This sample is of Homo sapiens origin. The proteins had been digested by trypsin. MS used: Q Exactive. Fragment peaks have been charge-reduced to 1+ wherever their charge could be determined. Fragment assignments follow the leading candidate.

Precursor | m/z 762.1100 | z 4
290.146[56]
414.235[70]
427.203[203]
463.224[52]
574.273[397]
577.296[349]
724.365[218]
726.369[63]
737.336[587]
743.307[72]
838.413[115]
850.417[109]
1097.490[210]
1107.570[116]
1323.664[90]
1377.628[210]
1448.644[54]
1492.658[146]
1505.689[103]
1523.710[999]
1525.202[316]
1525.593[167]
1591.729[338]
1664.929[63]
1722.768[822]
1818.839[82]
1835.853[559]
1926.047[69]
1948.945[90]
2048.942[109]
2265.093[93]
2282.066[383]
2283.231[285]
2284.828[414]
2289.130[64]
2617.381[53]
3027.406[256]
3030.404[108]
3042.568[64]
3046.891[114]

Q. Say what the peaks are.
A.
- y2, 290.146
- b4, 414.235
- y3, 427.203
- b8(2+), 463.224
- y4, 574.273
- b5, 577.296
- b6, 724.365
- y5, 737.336
- b7, 838.413
- y6, 850.417
- b10, 1097.490
- b12, 1323.664
- y10, 1377.628
- y11, 1492.658
- y12, 1591.729
- y13, 1722.768
- y14-NH3, 1818.839
- y14, 1835.853
- y15, 1948.945
- b18, 2048.942

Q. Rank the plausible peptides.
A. {"KGDLYFNSGDLLMVDHENFIYFHDR": "confident, 99%"}

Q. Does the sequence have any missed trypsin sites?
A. 1 skipped, after K1.

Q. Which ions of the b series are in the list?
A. b4, b5, b6, b7, b8, b10, b12 and b18.